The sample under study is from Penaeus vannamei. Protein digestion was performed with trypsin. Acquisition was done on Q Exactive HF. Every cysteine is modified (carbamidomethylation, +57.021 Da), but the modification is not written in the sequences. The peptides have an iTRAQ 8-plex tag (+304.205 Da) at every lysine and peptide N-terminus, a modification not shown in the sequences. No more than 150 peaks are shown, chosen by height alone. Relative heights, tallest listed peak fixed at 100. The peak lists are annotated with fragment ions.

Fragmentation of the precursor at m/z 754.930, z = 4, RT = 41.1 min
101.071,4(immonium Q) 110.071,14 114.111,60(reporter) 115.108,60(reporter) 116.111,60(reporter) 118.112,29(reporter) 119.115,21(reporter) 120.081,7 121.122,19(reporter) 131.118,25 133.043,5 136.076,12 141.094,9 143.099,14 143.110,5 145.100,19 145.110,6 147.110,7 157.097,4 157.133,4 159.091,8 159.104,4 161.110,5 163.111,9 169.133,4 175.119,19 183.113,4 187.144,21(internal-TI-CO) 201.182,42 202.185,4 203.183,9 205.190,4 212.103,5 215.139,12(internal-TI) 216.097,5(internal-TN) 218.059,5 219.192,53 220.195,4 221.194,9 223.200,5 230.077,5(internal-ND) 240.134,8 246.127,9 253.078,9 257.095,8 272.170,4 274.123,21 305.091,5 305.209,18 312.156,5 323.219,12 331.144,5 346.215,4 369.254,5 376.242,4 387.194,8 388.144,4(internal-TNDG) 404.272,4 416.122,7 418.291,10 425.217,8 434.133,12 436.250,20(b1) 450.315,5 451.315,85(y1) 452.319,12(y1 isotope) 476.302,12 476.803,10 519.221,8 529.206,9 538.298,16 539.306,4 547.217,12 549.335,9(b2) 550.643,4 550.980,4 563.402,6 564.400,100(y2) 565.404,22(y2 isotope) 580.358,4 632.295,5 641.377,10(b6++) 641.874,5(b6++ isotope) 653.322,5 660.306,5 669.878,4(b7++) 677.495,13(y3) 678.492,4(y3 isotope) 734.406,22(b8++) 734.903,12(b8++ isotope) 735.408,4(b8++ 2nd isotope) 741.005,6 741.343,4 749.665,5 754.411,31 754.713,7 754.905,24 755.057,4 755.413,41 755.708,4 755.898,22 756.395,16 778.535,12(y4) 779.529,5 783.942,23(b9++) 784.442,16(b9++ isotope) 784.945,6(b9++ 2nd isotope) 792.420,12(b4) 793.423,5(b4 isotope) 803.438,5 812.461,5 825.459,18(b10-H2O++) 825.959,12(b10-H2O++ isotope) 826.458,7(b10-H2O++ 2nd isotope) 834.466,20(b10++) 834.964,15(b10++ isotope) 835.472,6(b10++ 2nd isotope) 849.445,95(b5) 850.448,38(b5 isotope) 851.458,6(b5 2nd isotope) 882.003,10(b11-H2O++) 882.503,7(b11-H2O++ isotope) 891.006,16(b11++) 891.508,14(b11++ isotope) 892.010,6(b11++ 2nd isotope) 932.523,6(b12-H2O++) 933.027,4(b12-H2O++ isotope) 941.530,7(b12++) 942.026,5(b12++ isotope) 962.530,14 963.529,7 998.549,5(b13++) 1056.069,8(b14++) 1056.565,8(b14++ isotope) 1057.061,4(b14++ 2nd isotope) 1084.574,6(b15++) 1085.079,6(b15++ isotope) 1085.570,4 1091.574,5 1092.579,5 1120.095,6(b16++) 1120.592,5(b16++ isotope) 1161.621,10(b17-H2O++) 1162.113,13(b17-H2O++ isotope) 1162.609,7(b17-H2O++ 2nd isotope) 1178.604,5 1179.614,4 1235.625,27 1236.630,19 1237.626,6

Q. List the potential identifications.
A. MIQDGKGEVTITNDGATILK
Assignment confidence: confident

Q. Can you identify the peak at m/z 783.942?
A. You are looking at b9++ at m/z 783.942, which corresponds to the first 9 residues (MIQDGKGEV), charge 2+.

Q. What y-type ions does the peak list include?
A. y1, y2, y3 and y4.

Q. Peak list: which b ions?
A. b1, b2, b4, b5, b6, b7, b8, b9, b10, b11, b12, b13, b14, b15 and b16.